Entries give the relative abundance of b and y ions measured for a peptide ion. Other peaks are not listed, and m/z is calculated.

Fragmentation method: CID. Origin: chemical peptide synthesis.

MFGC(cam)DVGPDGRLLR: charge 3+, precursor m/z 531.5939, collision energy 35
[175.119, 108] y1;
[201.147, 86] y3++;
[279.116, 638] b2;
[279.198, 638] y4++;
[288.203, 98] y2;
[307.708, 707] y5++;
[336.138, 153] b3;
[365.222, 29] y6++;
[401.287, 71] y3;
[413.748, 203] y7++;
[442.259, 786] y8++;
[491.793, 1209] y9++;
[496.168, 181] b4;
[549.307, 626] y10++;
[557.388, 19] y4;
[596.747, 46] b11++;
[611.195, 271] b5;
[614.410, 129] y5;
[629.322, 525] y11++;
[653.289, 46] b12++;
[657.833, 10000] y12++;
[710.264, 232] b6;
[729.437, 20] y6;
[731.367, 3801] y13++;
[767.285, 85] b7;
[826.489, 15] y7;
[864.338, 15] b8;
[883.511, 2] y8;
[979.365, 162] b9;
[982.579, 10] y9;
[1036.386, 3] b10;
[1097.606, 6] y10

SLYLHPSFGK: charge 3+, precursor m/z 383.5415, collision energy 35
[176.105, 1] y3++;
[201.123, 873] b2;
[204.134, 1] y2;
[268.147, 123] y5++;
[307.668, 22] b5++;
[336.677, 267] y6++;
[356.195, 4] b6++;
[364.187, 94] b3;
[393.219, 412] y7++;
[399.711, 5] b7++;
[438.235, 3] y4;
[474.751, 10000] y8++;
[477.271, 18] b4;
[501.756, 3] b9++;
[531.293, 125] y9++;
[535.287, 220] y5;
[614.330, 36] b5;
[672.346, 78] y6

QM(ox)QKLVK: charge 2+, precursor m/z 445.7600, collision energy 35
[147.113, 7954] y1;
[244.184, 2732] y4++;
[246.181, 3657] y2;
[276.101, 3962] b2;
[308.213, 571] y5++;
[323.173, 981] b5++;
[359.265, 4434] y3;
[372.707, 5229] b6++;
[381.731, 4070] y6++;
[404.160, 1700] b3;
[487.360, 1344] y4;
[532.255, 1053] b4;
[615.419, 3892] y5;
[645.339, 1825] b5;
[744.407, 10000] b6;
[762.454, 3098] y6

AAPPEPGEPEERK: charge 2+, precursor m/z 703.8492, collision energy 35
[240.134, 15] b3;
[303.214, 45] y2;
[337.187, 9] b4;
[394.201, 1] y6++;
[422.712, 8] y7++;
[432.257, 145] y3;
[466.230, 109] b5;
[471.238, 22] y8++;
[535.759, 17] y9++;
[561.299, 8] y4;
[563.282, 6] b6;
[584.286, 75] y10++;
[620.304, 15] b7;
[632.812, 10000] y11++;
[658.352, 304] y5;
[668.331, 73] y12++;
[749.346, 176] b8;
[787.394, 18] y6;
[844.416, 24] y7;
[846.399, 5] b9;
[941.469, 661] y8;
[975.442, 48] b10;
[1070.511, 44] y9;
[1104.484, 37] b11;
[1167.564, 262] y10;
[1260.585, 18] b12;
[1264.617, 35] y11

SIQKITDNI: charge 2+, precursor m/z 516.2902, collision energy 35
[201.123, 1874] b2;
[229.142, 772] b4++;
[246.145, 596] y2;
[329.182, 1208] b3;
[336.208, 212] b6++;
[352.203, 187] y6++;
[361.172, 3267] y3;
[393.721, 501] b7++;
[416.232, 3489] y7++;
[450.743, 10000] b8++;
[457.277, 1447] b4;
[462.219, 4480] y4;
[570.361, 2335] b5;
[575.304, 593] y5;
[671.409, 4966] b6;
[703.398, 1943] y6;
[786.436, 727] b7;
[831.457, 5264] y7;
[900.479, 2649] b8

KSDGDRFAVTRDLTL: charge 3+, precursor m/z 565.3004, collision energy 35
[166.084, 1] b3++;
[216.134, 33] b2;
[233.150, 106] y2;
[252.108, 6] b5++;
[309.184, 2] y5++;
[330.159, 53] b6++;
[331.161, 79] b3;
[346.234, 35] y3;
[388.183, 17] b4;
[403.693, 17] b7++;
[409.243, 17] y7++;
[439.212, 88] b8++;
[444.761, 157] y8++;
[461.261, 28] y4;
[488.746, 96] b9++;
[503.210, 112] b5;
[518.295, 25] y9++;
[596.346, 532] y10++;
[617.320, 112] b11++;
[617.362, 112] y5;
[653.859, 51] y11++;
[659.311, 32] b6;
[674.834, 446] b12++;
[682.370, 1917] y12++;
[718.409, 273] y6;
[731.376, 285] b13++;
[739.884, 2012] y13++;
[781.900, 191] b14++;
[783.400, 10000] y14++;
[806.379, 12] b7;
[817.478, 120] y7;
[877.416, 11] b8;
[888.515, 62] y8;
[976.485, 7] b9;
[1035.583, 68] y9;
[1233.633, 1] b11

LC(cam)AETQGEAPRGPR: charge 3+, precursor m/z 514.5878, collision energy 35
[165.100, 31] y3++;
[175.119, 52] y1;
[243.151, 38] y4++;
[272.172, 79] y2;
[274.122, 8164] b2;
[291.677, 134] y5++;
[327.196, 2722] y6++;
[329.193, 135] y3;
[345.159, 1931] b3;
[391.717, 137] y7++;
[420.228, 2766] y8++;
[474.202, 1250] b4;
[484.257, 1599] y9++;
[485.294, 1178] y4;
[534.781, 5747] y10++;
[575.249, 191] b5;
[582.347, 93] y5;
[599.302, 8564] y11++;
[607.285, 25] b11++;
[653.384, 225] y6;
[684.322, 68] b13++;
[703.308, 357] b6;
[714.836, 10000] y13++;
[760.329, 60] b7;
[839.448, 64] y8;
[889.372, 370] b8;
[960.409, 34] b9;
[1057.462, 4] b10

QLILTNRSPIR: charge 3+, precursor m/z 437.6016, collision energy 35
[175.119, 364] y1;
[193.132, 67] y3++;
[236.648, 56] y4++;
[242.150, 246] b2;
[288.203, 34] y2;
[314.698, 126] y5++;
[355.234, 168] b3;
[385.256, 744] y3;
[420.259, 432] b7++;
[468.318, 47] b4;
[472.288, 768] y4;
[478.785, 6836] y8++;
[512.301, 28] b9++;
[535.327, 10000] y9++;
[568.843, 127] b10++;
[569.366, 38] b5;
[591.870, 275] y10++;
[628.389, 29] y5;
[683.409, 6] b6;
[742.432, 29] y6;
[839.510, 2] b7;
[843.480, 1] y7;
[1023.595, 1] b9

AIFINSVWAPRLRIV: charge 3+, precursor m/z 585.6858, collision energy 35
[185.128, 236] b2;
[231.170, 5] y2;
[328.732, 17] y5++;
[332.197, 501] b3;
[377.258, 287] y6++;
[387.271, 8] y3;
[412.777, 723] y7++;
[445.281, 274] b4;
[500.355, 23] y4;
[505.817, 798] y8++;
[555.351, 334] y9++;
[559.324, 173] b5;
[598.867, 421] y10++;
[628.351, 13] b11++;
[646.356, 131] b6;
[655.888, 3547] y11++;
[684.893, 8] b12++;
[712.430, 2422] y12++;
[745.424, 87] b7;
[753.509, 13] y6;
[785.964, 10000] y13++;
[819.486, 79] b14++;
[824.547, 4] y7;
[842.506, 11] y14++;
[931.504, 154] b8;
[1002.541, 31] b9;
[1010.626, 3] y8;
[1099.594, 1] b10;
[1255.695, 1] b11